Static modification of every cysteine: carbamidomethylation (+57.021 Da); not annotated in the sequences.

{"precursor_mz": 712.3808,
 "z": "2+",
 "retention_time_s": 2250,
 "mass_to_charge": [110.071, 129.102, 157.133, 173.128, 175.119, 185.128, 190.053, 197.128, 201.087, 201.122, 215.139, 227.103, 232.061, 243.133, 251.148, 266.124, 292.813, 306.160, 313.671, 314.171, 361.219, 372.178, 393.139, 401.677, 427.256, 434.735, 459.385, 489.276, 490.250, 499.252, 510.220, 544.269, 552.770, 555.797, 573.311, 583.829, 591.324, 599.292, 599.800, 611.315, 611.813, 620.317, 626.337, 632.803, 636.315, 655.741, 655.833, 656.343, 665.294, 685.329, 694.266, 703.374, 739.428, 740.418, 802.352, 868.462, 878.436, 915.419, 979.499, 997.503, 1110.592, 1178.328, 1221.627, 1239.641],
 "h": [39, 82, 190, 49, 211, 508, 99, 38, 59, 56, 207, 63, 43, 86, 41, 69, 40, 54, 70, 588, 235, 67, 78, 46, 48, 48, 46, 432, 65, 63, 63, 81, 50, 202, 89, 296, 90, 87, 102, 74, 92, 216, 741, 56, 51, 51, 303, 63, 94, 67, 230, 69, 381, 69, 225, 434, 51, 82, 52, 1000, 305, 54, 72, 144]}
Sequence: LAEIQ[+0.9840]ELHQSVR
Confidence in the match: 99%
PTMs: deamidation on Q5
Elemental formula: C61H102N18O21
Explained intensity: 72%
Backbone bonds with an ion: 10 of 11
Protein match: Coiled-coil domain-containing protein 22 (CCDC22, O60826)
Protein positions: 450-461
Neutral mass: 1422.747 Da
Order not shown by the fragments: S10-V11
What each peak is: {"imm(H)": 110.07, "a2": 157.13, "y1": 175.12, "b2": 185.13, "internal AE": 201.09, "internal EI-28": 215.14, "internal EI": 243.13, "internal LH": 251.15, "internal HQ": 266.12, "b3": 314.17, "y3": 361.22, "internal EIQ[+0.9840]": 372.18, "b4": 427.26, "y7^2+": 434.74, "y4": 489.28, "y8-18^2+": 490.25, "y8^2+": 499.25, "y9^2+": 555.80, "y10-18^2+": 611.32, "y10-17^2+": 611.81, "y10^2+": 620.32, "y5": 626.34, "y11^2+": 655.83, "p-18^2+": 703.37, "y6": 739.43, "y7": 868.46, "y8-18": 979.50, "y8": 997.50, "y9": 1110.59, "y10-18": 1221.63, "y10": 1239.64}

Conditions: The biological source of the sample is Homo sapiens. Proteins were subjected to digestion with trypsin. Note that fragmentation was by HCD.